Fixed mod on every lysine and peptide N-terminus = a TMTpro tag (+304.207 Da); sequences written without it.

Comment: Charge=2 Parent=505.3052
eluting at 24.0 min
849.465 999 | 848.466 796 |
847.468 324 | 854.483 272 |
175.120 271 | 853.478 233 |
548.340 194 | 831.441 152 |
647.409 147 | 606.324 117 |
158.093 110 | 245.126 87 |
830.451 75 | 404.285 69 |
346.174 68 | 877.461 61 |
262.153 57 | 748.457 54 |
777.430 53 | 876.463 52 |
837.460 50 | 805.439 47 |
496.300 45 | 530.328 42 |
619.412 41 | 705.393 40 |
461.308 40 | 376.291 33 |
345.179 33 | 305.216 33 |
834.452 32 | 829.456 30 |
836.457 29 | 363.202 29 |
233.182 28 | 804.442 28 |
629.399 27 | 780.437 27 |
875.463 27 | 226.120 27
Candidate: VGSVTSR - secure
PTMs: only the fixed ones
Formula: C36[13C]7H77N11[15N]2O14
Calculated mass: 1008.5888 Da
Precursor error: +6.9 ppm
Cleavages seen: 6 of 6
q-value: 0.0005
Species: Mus musculus
Residues the ladder does not order: none
Assigned peaks: y_1-NH3+ = 158.093, y_1+ = 175.120, y_2-NH3+ = 245.126, y_2+ = 262.153, intact tag = 305.216, int(GSVT) = 345.179, y_3-NH3+ = 346.174, y_3+ = 363.202, a_1+ = 376.291, b_1+ = 404.285, b_2+ = 461.308, precursor-H2O++ = 496.300, b_3-H2O+ = 530.328, b_3+ = 548.340, y_6+ = 606.324, a_4+ = 619.412, b_4-H2O+ = 629.399, b_4+ = 647.409, b_5+ = 748.457

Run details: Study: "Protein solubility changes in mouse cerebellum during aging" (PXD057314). The material is from Mus musculus. Sample conditions: run type: fraction series; material: cerebellum; fraction: 64. The proteins underwent trypsin digestion. Instrument: Orbitrap Exploris 480 (fragmentation by HCD).